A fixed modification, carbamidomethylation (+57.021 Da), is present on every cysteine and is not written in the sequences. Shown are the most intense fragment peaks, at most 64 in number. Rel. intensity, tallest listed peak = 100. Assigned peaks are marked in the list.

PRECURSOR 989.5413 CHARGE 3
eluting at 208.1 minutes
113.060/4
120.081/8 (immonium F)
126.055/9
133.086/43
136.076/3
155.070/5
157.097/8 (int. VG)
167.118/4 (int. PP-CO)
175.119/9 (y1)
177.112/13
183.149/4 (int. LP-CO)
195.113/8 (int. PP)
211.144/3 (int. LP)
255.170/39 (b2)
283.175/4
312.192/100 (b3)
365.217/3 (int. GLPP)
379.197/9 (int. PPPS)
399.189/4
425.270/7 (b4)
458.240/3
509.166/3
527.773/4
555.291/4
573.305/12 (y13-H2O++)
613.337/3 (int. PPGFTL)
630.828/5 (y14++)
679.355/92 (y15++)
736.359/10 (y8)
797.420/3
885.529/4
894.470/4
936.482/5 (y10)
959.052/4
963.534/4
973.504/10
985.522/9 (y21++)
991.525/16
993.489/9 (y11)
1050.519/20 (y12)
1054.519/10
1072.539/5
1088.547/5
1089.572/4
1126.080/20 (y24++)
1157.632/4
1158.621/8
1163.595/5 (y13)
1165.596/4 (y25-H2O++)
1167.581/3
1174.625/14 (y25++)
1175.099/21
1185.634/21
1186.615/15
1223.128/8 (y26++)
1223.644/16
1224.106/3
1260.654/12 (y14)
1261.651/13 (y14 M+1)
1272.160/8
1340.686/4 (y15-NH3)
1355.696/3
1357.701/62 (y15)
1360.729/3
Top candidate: (ac)-LVGLPPPPPSPPGFTLPPLGGSLGAGTSTSR (99%)
Chemical formula: C136H216N34O40; Monoisotopic mass: 2965.5913 Da; Share of listed intensity explained: 65%; Bonds covered: 15 of 30; Protein match: Mitochondrial import receptor subunit TOM40 homolog (TOMM40, O96008); Organism: Homo sapiens; Measured neutral mass: 2965.602 Da; Order not shown by the fragments: L1-V2, P8-S10, P11-L16, S22-L23, G24-S30

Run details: The analysed material came from Homo sapiens. Sample conditions: material: breast tumour tissue (FFPE) spiked with super-SILAC mix. Peptides were fragmented with HCD.